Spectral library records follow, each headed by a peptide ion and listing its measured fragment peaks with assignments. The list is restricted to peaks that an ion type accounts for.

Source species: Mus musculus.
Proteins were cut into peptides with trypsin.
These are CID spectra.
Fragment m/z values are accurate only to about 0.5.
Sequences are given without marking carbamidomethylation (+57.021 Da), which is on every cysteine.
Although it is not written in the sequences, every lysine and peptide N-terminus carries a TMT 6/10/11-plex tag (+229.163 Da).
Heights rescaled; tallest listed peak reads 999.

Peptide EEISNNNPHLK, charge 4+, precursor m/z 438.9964
362.18 149 y4++
384.86 836 y8+++
476.20 229 y6++
488.23 400 b2
489.16 60 b2 M+1
533.27 747 y7++
576.77 999 y8++
601.15 286 b3
602.19 99 b3 M+1
Estimated probability: 99%

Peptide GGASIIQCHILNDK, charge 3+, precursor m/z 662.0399
376.25 177 y1
473.07 72 y2-H2O
491.12 69 y2
508.81 70 b8++
577.08 421 b9++
605.14 286 y3
606.18 103 y3 M+1
615.15 120 b5
616.08 53 b5 M+1
628.65 61 y8++
633.97 999 b10++
690.52 386 b11++
718.15 590 y4
719.34 306 y4 M+1
728.20 84 b6
747.55 211 b12++
805.13 264 b13++
831.28 150 y5
832.18 81 y5 M+1
856.17 86 b7
857.21 54 b7 M+1
1016.18 104 b8
1017.38 58 b8 M+1
Estimated probability: 99%

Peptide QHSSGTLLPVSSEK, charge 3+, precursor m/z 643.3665
376.23 103 y1
377.28 17 y1 M+1
438.19 459 y6++
470.80 268 b7++
494.92 82 y7++
505.24 76 y2
527.35 999 b8++
592.25 90 y3
593.19 16 y3 M+1
625.34 252 b10++
637.29 100 p-H2O+++
668.93 143 b11++
679.31 155 y4
680.38 21 y4 M+1
703.42 85 b12-H2O++
712.34 32 b12++
776.92 153 b13++ or y13-H2O++
778.37 22 y5
875.54 606 y6
940.34 31 b7
988.53 18 y7
1053.58 259 b8
Estimated probability: 99%

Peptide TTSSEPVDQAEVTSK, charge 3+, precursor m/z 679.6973
376.37 463 y1
377.34 53 y1 M+1
463.28 263 y2
464.30 42 y2 M+1
564.26 284 y3
565.25 86 y3 M+1
623.14 189 b10++
652.03 26 y10++
663.29 98 y4
673.91 123 p-H2O+++
688.01 176 b11++
735.15 81 b5
736.22 30 b5 M+1
737.56 759 b12++
779.02 83 b13-H2O++
788.23 694 b13++
792.40 58 y5
822.68 999 b14-H2O++
831.52 124 b14++
931.34 26 b7
1174.68 21 b9
Estimated probability: 99%

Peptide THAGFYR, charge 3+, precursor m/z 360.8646
110.08 26 imm. H
120.07 28 imm. F
175.04 45 y1
234.64 870 b2++
270.18 425 b3++
298.70 278 b4++
307.24 389 y5++
331.24 85 b1
338.11 130 y2
354.92 134 p-H2O+++
440.23 29 a2
453.68 26 b6++
485.16 305 y3
486.10 53 y3 M+1
542.20 999 y4
543.29 83 y4 M+1
613.20 445 y5
614.22 55 y5 M+1
Estimated probability: 99%